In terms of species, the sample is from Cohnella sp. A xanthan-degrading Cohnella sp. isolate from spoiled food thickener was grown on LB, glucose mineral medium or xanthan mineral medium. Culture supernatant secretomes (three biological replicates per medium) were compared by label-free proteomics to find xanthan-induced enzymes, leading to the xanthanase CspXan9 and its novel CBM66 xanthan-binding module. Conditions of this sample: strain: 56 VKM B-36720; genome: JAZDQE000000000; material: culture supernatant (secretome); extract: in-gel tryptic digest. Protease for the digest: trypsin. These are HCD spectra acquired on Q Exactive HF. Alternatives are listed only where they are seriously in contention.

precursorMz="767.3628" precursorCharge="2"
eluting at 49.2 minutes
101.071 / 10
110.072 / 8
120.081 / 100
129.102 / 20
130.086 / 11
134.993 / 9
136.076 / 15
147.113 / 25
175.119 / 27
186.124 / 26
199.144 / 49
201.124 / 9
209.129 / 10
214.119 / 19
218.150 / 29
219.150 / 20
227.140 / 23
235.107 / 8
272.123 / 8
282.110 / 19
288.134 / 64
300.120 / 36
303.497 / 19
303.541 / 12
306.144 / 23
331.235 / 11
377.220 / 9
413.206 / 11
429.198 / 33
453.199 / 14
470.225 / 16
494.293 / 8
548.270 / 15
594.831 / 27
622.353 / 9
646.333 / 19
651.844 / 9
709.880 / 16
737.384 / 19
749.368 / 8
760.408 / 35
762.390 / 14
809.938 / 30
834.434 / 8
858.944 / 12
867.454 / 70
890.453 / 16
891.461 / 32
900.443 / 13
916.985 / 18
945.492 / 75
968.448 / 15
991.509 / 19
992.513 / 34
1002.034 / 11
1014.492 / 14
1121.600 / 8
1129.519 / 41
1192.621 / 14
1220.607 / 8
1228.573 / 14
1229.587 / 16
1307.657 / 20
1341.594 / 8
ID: ASFVDNYDQYIAK
Confidence: secure
Molecular formula: C70H100N16O23
Calculated monoisotopic mass: 1532.7147 Da
Intensity explained: 33%
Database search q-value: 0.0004
Precursor neutral mass: 1532.711 Da
Labelled peaks:
Q immonium 101.071
F immonium 120.081
y1-H2O 129.102
y1-NH3 130.086
Y immonium 136.076
y1 147.113
y2-NH3 201.124
y2 218.150
b3-H2O 288.134
b3 306.144
y3 331.235
y4 494.293
y5 622.353
y6 737.384
y7 900.443
y8 1014.492
y9 1129.519
y10 1228.573
y10 13C 1229.587